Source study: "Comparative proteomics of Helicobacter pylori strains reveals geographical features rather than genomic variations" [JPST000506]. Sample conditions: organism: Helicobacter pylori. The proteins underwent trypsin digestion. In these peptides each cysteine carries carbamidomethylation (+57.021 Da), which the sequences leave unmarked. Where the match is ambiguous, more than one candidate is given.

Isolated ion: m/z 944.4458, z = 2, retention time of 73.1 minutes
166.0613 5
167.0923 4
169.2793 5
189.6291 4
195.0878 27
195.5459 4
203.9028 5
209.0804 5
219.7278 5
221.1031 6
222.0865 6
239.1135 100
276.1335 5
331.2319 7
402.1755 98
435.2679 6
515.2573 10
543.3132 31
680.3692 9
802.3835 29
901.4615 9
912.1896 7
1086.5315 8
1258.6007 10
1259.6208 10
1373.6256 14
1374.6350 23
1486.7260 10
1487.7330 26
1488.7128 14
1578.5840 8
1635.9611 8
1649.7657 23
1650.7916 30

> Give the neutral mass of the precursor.
With 1.00728 as the proton mass, (m/z − 1.00728) × 2 = 1886.877 Da.

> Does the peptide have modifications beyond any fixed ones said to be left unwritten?
Modifications to report: none.

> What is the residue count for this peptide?
The peptide is 16 residues long.

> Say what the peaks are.
y3 331.23
y5 543.31
y6 680.37
y9 1086.53
y11 1258.60
y12 1373.63
y13 1486.73
y14 1649.77
b2 239.11
b3 402.18
b4 515.26
b7 802.38
b2-18 221.10
y12 isotope 1374.64

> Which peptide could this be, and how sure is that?
THYIDTANYEHPDLAK (secure)

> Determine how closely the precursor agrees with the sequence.
The m/z calculates to 944.4472, so the error is -1.5 ppm.

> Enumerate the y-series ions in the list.
y3, y5, y6, y9, y11, y12, y13 and y14.